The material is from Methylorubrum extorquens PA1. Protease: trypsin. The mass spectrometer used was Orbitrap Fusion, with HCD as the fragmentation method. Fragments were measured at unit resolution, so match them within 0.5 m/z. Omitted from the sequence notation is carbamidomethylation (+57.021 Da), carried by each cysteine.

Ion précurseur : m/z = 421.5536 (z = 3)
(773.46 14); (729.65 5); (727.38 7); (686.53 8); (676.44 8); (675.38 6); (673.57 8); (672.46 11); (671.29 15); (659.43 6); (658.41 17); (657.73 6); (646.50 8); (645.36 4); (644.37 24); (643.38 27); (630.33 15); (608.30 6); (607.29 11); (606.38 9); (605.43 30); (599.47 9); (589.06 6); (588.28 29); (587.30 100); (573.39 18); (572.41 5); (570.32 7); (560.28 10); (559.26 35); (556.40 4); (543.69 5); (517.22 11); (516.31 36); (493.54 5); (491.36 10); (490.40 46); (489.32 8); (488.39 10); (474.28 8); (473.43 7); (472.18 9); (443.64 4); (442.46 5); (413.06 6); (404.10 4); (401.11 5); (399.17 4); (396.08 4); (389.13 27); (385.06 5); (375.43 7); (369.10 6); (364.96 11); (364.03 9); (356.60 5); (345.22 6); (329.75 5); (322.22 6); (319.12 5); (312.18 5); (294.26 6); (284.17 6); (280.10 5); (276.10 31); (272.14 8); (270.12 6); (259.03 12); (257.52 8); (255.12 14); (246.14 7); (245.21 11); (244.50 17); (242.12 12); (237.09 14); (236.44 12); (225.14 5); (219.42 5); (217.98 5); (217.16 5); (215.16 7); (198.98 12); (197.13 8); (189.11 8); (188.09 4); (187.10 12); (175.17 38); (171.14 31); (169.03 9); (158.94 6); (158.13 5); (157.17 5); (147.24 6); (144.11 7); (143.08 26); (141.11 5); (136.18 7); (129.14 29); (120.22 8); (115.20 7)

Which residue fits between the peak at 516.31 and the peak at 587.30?
A difference of 70.99 is observed; it matches alanine (A), residue mass 71.04.

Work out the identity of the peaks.
175.17 = y1; 276.10 = y2; 490.40 = y4; 605.43 = y5; 676.44 = y6; 272.14 = b2; 516.31 = b4; 587.30 = b5; 658.41 = b6; 773.46 = b7; 157.17 = y1-18; 255.12 = b2-17; 120.22 = Imm-F; 491.36 = y4 isotope; 517.22 = b4 isotope; 588.28 = b5 isotope; 606.38 = y5 isotope

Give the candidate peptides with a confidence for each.
DRPFAADTITR
Est. probability: 0.99

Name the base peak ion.
m/z 587.30 is assigned as b5, that is, the first 5 residues (DRPFA), charge 1+.

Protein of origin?
Beta-lactamase family protein (KEC54_25345, A0AAX3WGJ2), residues 60 to 70 (other genes whose proteins hold it: 1).

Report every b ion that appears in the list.
b2, b4, b5, b6 and b7.

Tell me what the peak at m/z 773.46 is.
The ion at m/z 773.46 is b7, corresponding to the first 7 residues (DRPFAAD), charge 1+.